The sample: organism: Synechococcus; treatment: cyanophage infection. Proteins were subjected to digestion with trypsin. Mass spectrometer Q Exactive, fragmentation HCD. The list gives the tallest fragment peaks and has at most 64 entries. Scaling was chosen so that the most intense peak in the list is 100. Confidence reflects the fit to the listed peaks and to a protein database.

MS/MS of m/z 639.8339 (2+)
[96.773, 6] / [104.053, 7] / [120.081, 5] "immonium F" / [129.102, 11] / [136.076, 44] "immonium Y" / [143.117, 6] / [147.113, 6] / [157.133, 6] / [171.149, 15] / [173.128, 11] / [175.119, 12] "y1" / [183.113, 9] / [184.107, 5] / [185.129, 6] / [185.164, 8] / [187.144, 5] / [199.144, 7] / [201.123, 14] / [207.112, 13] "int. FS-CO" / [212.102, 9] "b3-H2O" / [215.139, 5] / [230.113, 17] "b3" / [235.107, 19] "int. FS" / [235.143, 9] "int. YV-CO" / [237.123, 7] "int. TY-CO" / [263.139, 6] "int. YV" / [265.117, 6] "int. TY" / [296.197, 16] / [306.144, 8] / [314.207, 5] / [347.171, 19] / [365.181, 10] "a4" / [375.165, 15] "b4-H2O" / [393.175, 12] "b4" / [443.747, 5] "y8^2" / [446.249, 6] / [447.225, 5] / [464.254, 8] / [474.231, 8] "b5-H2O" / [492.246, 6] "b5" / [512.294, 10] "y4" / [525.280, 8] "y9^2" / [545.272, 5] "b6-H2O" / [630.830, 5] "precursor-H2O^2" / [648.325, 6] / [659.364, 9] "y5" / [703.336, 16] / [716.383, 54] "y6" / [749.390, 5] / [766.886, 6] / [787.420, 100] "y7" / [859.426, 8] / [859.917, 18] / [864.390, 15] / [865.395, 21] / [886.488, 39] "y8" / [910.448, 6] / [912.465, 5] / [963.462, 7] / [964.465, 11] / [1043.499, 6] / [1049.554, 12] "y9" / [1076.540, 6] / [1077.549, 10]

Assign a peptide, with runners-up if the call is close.
AGTYVAGFSHLR
Assignment confidence: 99%

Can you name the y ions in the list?
y1, y4, y5, y6, y7, y8 and y9.

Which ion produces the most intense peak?
m/z 787.420 = y7; the last 7 residues (AGFSHLR), charge 1+.

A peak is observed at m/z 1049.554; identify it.
The signal at m/z 1049.554 is annotated y9: the last 9 residues (YVAGFSHLR), charge 1+.